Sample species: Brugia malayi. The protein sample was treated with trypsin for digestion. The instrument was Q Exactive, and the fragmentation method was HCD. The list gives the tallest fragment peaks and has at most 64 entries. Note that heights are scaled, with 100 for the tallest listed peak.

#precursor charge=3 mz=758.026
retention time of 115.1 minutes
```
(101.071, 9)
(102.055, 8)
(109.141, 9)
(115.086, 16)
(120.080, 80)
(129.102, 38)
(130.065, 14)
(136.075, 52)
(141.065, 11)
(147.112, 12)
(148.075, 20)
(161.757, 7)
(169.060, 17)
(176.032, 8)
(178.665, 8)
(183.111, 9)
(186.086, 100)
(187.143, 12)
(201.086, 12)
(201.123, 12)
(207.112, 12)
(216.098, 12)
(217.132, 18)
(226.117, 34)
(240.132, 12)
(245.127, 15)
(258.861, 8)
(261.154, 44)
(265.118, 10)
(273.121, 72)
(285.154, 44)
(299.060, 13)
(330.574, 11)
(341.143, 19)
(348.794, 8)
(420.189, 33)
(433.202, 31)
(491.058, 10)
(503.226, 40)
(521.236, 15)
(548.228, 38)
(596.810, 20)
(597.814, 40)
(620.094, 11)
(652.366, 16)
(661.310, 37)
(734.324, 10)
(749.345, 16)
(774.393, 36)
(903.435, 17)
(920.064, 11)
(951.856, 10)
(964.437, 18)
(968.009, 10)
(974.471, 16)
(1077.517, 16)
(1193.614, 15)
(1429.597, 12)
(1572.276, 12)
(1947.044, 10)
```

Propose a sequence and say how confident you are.
ANVLESFSDYTAAEILDGDNK
Confidence: near certain

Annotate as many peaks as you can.
186.086 -> b_2; 120.080 -> imm. F; 136.075 -> imm. Y; 285.154 -> b_3; 261.154 -> y_2; 129.102 -> y_1-H2O; 548.228 -> y_5; 661.310 -> y_6; 774.393 -> y_7; 433.202 -> y_4; 903.435 -> y_8; 169.060 -> b_2-NH3; 974.471 -> y_9; 147.112 -> y_1; 201.086 -> int(AE); 265.118 -> int(YT); 102.055 -> imm. E